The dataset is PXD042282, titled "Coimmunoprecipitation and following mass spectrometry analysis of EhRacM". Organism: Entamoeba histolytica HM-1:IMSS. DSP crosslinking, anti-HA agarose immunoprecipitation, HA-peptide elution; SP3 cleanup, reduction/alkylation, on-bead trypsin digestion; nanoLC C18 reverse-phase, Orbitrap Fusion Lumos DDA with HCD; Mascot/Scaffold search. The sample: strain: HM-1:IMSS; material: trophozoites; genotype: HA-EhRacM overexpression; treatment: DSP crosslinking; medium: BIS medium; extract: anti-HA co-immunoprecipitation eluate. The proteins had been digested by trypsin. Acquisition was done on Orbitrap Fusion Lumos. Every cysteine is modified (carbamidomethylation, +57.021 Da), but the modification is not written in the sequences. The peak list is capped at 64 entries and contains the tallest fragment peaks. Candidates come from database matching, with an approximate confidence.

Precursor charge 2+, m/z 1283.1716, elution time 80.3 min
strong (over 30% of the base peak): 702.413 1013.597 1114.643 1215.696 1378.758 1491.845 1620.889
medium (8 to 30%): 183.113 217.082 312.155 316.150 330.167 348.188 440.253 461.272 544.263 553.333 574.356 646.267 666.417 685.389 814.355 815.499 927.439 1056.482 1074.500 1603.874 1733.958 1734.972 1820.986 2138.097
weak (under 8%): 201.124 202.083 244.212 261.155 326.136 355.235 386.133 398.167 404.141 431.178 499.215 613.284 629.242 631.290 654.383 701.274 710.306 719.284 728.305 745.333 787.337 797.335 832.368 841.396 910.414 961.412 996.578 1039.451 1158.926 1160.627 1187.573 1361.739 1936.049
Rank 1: ISEVDSNSIEIYTTPTIQLLSNK
Chance of being right: 99%
Modified residues: none; Monoisotopic mass: 2564.3221 Da; Precursor error: +2.5 ppm; Intensity explained: 86%; Backbone bonds with an ion: 18 of 22; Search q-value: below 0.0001; Protein match: Translation initiation factor beta propellor-like domain-containing protein (EHI_189410, C4M4M5); Residues: 295-317; Organism: Entamoeba histolytica; Precursor neutral mass: 2564.329 Da
Explained peaks:
183.113 → b2-H2O
201.124 → b2
202.083 → int. SN
217.082 → int. SE
261.155 → y2
312.155 → b3-H2O
316.150 → int. SEV
330.167 → b3
348.188 → y3
355.235 → int. IQL
404.141 → int. DSNS
431.178 → int. SEVD
440.253 → int. PTIQ
461.272 → y4
544.263 → b5
553.333 → int. PTIQL
574.356 → y5
613.284 → b6-H2O
631.290 → b6
666.417 → int. PTIQLL
685.389 → y6-NH3
702.413 → y6
728.305 → b7-NH3
745.333 → b7
814.355 → b8-H2O
815.499 → y7
832.368 → b8
927.439 → b9-H2O
996.578 → y9-NH3
1013.597 → y9
1056.482 → b10-H2O
1074.500 → b10
1114.643 → y10
1187.573 → b11
1215.696 → y11
1361.739 → y12-NH3
1378.758 → y12
1491.845 → y13
1603.874 → y14-NH3
1620.889 → y14
1733.958 → y15
1734.972 → y15 iso1
1820.986 → y16